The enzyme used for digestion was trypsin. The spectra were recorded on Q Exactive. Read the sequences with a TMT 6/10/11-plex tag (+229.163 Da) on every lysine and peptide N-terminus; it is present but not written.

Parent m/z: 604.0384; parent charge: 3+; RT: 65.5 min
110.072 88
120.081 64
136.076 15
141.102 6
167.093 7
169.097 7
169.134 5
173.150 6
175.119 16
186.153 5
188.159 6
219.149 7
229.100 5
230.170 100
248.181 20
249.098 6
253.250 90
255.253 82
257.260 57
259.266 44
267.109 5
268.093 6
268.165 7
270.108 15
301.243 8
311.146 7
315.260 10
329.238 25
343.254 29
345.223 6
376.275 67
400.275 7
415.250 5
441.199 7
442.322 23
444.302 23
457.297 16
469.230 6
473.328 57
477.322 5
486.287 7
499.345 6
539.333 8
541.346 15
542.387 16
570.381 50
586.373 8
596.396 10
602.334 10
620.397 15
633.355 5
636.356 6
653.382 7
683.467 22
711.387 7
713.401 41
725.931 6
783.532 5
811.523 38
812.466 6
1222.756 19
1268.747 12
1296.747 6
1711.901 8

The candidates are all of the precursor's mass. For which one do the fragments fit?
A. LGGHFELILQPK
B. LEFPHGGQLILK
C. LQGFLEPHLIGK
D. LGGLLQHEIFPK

Option D. Ion matches (b and y): 5 for A, 2 for B, 2 for C and 9 for D.

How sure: 0.99
Peak labels: y1 (376.275), y2 (473.328), y3 (620.397), b1 (343.254), b2 (400.275), b3 (457.297), b4 (570.381), b5 (683.467), b6 (811.523), a1 (315.260), a4 (542.387), a6 (783.532), imm(H) (110.072), imm(F) (120.081), intact tag (230.170)